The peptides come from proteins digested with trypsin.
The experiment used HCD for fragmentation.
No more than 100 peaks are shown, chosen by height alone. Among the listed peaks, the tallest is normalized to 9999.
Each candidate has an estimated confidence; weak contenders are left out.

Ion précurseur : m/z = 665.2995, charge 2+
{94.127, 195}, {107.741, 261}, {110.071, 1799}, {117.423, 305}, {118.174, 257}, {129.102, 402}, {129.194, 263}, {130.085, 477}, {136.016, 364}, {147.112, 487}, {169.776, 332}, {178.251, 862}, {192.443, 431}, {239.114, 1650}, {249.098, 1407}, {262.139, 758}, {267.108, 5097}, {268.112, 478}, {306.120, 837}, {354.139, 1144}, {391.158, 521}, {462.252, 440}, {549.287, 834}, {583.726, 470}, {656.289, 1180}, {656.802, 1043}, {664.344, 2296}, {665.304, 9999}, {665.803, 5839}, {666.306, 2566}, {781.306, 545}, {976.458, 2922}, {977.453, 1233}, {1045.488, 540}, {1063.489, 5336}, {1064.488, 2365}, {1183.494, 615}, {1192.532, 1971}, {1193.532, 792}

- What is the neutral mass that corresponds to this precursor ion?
  It is 1328.584 Da, since (m/z − 1.00728) × 2 gives that value.

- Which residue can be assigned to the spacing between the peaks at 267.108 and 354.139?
  The match is serine (S): gap 87.031, residue mass 87.032.

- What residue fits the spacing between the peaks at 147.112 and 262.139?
  gap=115.027; residue=aspartate (D); residue mass=115.027

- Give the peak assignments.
  m/z 110.071: H immonium
m/z 129.102: y1-H2O
m/z 130.085: y1-NH3
m/z 147.112: y1
m/z 239.114: a2
m/z 249.098: b2-H2O
m/z 262.139: y2
m/z 267.108: b2
m/z 268.112: b2 13C
m/z 354.139: b3
m/z 391.158: b7++
m/z 462.252: y4
m/z 549.287: y5
m/z 583.726: b11-NH3++
m/z 656.289: precursor-H2O++
m/z 781.306: b7
m/z 976.458: y9
m/z 977.453: y9 13C
m/z 1063.489: y10
m/z 1064.488: y10 13C
m/z 1183.494: b11
m/z 1192.532: y11
m/z 1193.532: y11 13C

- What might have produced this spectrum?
  HESPSNESSLDK
Confidence: near certain
Alternatives: -